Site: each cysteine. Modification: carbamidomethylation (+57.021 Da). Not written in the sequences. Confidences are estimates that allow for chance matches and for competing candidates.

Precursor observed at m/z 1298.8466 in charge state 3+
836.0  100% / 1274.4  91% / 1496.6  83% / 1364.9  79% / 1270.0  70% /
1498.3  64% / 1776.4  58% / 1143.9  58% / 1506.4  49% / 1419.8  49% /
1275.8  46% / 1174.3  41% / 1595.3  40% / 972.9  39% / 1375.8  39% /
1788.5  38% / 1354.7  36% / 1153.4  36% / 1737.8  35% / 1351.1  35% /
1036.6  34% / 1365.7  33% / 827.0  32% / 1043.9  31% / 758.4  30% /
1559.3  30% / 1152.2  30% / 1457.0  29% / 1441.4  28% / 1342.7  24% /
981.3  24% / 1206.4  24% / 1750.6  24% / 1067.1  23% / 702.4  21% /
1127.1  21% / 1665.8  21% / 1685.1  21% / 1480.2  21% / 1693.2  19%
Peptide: no peptide assigned
Neutral mass: 3893.518 Da

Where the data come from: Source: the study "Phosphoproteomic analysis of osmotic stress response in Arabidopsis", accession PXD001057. Sample source (organism): Arabidopsis thaliana. Recorded for this sample: strain: Columbia-0; genotype: wild type; time: 10 d growth, 5 min treatment; medium: modified Murashige and Skoog liquid medium with 1% sucrose; extract: soluble fraction, phosphopeptides enriched by TiO2; fraction: SCX fraction 7. Measured on LTQ Orbitrap. Fragment masses are of low resolution, good to about 0.5 m/z.